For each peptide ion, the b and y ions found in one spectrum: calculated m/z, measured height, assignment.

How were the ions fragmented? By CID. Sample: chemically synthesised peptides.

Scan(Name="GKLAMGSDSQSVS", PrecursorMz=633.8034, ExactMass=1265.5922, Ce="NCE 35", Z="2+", peaks={581.282: (999, "b12^2+"), 501.285: (471, "b5"), 558.307: (337, "b6"), 760.366: (236, "b8"), 975.456: (236, "b10"), 766.321: (202, "y8"), 1062.488: (157, "b11"), 531.748: (123, "b11^2+"), 507.241: (112, "y5"), 645.339: (112, "b7"), 370.245: (101, "b4"), 897.362: (101, "y9"), 299.208: (90, "b3"), 488.232: (90, "b10^2+"), 605.293: (90, "y12^2+"), 968.399: (67, "y10"), 847.398: (56, "b9"), 186.124: (34, "b2"), 709.300: (34, "y7"), 205.118: (22, "y2"), 292.150: (22, "y3"), 420.209: (22, "y4"), 622.268: (22, "y6"), 424.203: (11, "b9^2+")})

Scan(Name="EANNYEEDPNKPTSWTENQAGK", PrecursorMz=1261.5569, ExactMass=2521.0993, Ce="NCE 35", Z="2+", peaks={1557.766: (999, "y14"), 1218.575: (430, "y11"), 965.348: (190, "b8"), 965.943: (110, "y17^2+"), 1672.792: (90, "y15"), 747.363: (70, "y7"), 1020.474: (70, "y9"), 779.386: (60, "y14^2+"), 1346.670: (60, "y12"), 933.442: (50, "y8"), 1104.496: (50, "y19^2+"), 517.273: (40, "y5"), 1801.835: (40, "y16"), 592.236: (30, "b5"), 1047.474: (30, "y18^2+"), 1159.993: (30, "b20^2+"), 646.315: (20, "y6"), 721.279: (20, "b6"), 836.900: (20, "y15^2+"), 850.321: (20, "b7"), 1124.475: (20, "b19^2+"), 1161.517: (20, "y20^2+"), 1176.444: (20, "b10"), 1188.504: (20, "b21^2+"), 1304.539: (20, "b11"), 1460.713: (20, "y13"), 1502.639: (20, "b13"), 1775.751: (20, "b15"), 1930.878: (20, "y17"), 652.773: (10, "b11^2+"), 730.860: (10, "y13^2+"), 901.421: (10, "y16^2+"), 1003.424: (10, "b17^2+"), 1121.522: (10, "y10"), 1197.036: (10, "y21^2+"), 1589.671: (10, "b14")})

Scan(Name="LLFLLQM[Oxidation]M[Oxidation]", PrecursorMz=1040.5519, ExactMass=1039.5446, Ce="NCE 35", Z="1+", peaks={814.384: (999, "y6"), 875.506: (879, "b7"), 728.471: (699, "b6"), 554.231: (669, "y4"), 667.315: (609, "y5"), 441.147: (559, "y3"), 600.412: (420, "b5"), 487.328: (260, "b4"), 374.244: (190, "b3"), 313.089: (160, "y2"), 927.468: (60, "y7")})

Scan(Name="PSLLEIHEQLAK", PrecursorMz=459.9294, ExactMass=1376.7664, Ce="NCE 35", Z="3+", peaks={640.864: (999, "y11^2+"), 419.743: (819, "y7^2+"), 597.348: (659, "y10^2+"), 540.303: (629, "b5"), 363.201: (350, "y6^2+"), 588.335: (340, "y5"), 524.277: (290, "b9^2+"), 395.727: (190, "b7^2+"), 725.394: (190, "y6"), 580.819: (150, "b10^2+"), 185.092: (120, "b2"), 411.260: (120, "b4"), 616.338: (110, "b11^2+"), 484.264: (90, "y8^2+"), 838.478: (80, "y7"), 298.176: (70, "b3"), 331.234: (70, "y3"), 653.387: (70, "b6"), 147.113: (60, "y1"), 218.150: (60, "y2"), 967.521: (60, "y8"), 1047.547: (40, "b9"), 790.446: (20, "b7"), 166.121: (10, "y3^2+"), 919.488: (10, "b8"), 1080.605: (10, "y9")})